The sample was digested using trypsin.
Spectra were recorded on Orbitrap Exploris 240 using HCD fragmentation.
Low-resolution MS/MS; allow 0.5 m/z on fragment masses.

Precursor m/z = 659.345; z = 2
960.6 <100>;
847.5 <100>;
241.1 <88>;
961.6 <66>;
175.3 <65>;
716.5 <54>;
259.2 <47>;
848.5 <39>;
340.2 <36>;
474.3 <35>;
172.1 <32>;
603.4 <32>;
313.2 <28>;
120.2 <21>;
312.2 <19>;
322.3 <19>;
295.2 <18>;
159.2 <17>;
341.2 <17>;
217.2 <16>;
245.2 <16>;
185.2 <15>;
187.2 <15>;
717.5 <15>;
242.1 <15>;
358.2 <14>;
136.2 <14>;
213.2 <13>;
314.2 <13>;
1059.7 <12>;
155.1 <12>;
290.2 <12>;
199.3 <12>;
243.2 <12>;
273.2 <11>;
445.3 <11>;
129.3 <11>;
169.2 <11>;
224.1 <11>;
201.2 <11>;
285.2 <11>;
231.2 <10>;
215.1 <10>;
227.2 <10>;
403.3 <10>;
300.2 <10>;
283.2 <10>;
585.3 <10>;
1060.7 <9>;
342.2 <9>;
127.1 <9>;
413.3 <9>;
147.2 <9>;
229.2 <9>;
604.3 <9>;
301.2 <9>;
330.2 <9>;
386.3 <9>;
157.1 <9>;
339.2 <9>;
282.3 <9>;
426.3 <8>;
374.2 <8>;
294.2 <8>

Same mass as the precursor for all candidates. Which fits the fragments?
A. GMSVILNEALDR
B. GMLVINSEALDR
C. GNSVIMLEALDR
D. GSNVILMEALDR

Selected: C, GNSVIMLEALDR.

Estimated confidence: almost certain
Peak assignments:
  960.6 y8
  847.5 y7
  241.1 b3-H2O
  961.6 y8 iso1
  175.3 y1
  716.5 y6
  259.2 b3
  848.5 y7 iso1
  340.2 b4-H2O
  474.3 y4
  172.1 b2
  603.4 y5
  717.5 y6 iso1
  358.2 b4
  1059.7 y9
  155.1 b2-NH3
  290.2 y2
  273.2 y2-NH3
  231.2 a3
  403.3 y3
  585.3 b6-NH3 or y5-H2O
  1060.7 y9 iso1
  604.3 y5 iso1
  330.2 a4
  386.3 y3-NH3
  157.1 y1-H2O